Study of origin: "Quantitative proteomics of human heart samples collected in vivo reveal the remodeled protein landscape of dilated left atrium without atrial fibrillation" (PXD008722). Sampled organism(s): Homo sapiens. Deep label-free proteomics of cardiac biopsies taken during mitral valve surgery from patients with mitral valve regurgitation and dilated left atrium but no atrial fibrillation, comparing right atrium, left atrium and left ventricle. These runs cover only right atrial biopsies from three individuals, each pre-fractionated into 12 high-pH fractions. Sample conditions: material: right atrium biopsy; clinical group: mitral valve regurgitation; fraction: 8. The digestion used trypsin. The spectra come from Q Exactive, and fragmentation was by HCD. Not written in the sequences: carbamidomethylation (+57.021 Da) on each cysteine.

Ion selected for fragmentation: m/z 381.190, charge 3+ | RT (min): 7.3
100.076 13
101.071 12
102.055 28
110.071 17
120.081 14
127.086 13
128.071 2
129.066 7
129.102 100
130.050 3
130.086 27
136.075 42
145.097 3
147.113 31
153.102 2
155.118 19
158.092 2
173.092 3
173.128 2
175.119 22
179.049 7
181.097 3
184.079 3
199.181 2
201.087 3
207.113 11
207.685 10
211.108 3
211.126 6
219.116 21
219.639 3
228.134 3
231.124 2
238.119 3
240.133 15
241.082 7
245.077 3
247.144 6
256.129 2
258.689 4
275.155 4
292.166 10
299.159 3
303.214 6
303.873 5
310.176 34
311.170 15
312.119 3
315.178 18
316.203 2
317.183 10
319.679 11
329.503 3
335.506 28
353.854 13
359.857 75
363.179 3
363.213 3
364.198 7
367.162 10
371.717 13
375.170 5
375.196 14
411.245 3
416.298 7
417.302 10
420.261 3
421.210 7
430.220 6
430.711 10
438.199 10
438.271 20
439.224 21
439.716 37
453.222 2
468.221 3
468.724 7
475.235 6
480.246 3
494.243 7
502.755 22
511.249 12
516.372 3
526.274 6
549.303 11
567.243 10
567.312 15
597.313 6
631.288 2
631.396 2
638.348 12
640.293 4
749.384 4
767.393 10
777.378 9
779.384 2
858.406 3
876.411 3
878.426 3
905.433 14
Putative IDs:
* M[Oxidation]VQEAEKYK - high, 99%
Molecular formula: C49H80N12O17S | Monoisotopic mass: 1140.5485 Da | Explained intensity: 54% | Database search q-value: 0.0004 | Residues the ladder does not order: M1-Q3
Labelled peaks: Q immonium (101.071), E immonium (102.055), y1-H2O (129.102), y1-NH3 (130.086), Y immonium (136.075), y1 (147.113), y3-NH3²⁺ (211.126), a2 (219.116), y3²⁺ (219.639), y4-H2O²⁺ (275.155), y2-H2O (292.166), y2 (310.176), b3-CH4SO (311.170), y5²⁺ (319.679), p-CH4SO³⁺ (359.857), b3 (375.170), y6-H2O²⁺ (375.196), y3-H2O (420.261), int EKY (421.210), y3 (438.271), y7-H2O²⁺ (439.224), y7-NH3²⁺ (439.716), b5-CH4SO (511.249), y4-H2O (549.303), y4 (567.312), y5 (638.348), b6-CH4SO (640.293), y6-H2O (749.384), y6 (767.393), y7-NH3 (878.426)